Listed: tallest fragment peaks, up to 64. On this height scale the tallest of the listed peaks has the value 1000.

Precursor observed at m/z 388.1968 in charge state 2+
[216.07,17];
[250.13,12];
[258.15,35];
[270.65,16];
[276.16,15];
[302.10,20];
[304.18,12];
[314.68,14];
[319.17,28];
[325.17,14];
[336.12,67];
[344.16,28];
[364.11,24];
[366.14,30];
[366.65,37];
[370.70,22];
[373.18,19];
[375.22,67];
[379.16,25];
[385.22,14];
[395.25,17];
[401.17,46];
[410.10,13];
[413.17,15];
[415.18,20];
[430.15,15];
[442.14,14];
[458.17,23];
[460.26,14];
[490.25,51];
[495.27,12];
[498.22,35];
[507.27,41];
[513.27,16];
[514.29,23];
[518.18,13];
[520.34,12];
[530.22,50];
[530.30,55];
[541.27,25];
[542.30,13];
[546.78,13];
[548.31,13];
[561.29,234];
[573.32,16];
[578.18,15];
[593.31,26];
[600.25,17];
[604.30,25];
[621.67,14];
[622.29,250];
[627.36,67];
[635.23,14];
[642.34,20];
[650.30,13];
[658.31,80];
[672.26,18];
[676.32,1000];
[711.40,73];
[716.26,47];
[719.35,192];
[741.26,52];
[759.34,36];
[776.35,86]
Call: VDADVEK (0.98)
Calculated monoisotopic mass: 774.3759 Da
Cleavages seen: 5 of 6
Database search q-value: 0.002
Measured neutral mass: 774.379 Da
Identified fragments: 258.15 is a3; 276.16 is y2; 302.10 is int(DAD); 373.18 is a4; 375.22 is y3; 401.17 is b4; 490.25 is y4; 561.29 is y5; 658.31 is y6-H2O; 676.32 is y6

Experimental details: Organism(s): Phytophthora nicotianae. Recorded for this sample: material: zoospore flagella membrane fraction; time: zoospore stage; medium: V8 liquid medium, then 2% water agar for 7 days, zoospores released in water; extract: membrane-enriched (Mem-PER), SDS-PAGE gel band in-gel tryptic digest. Digestion: trypsin. The spectra were recorded on timsTOF Pro.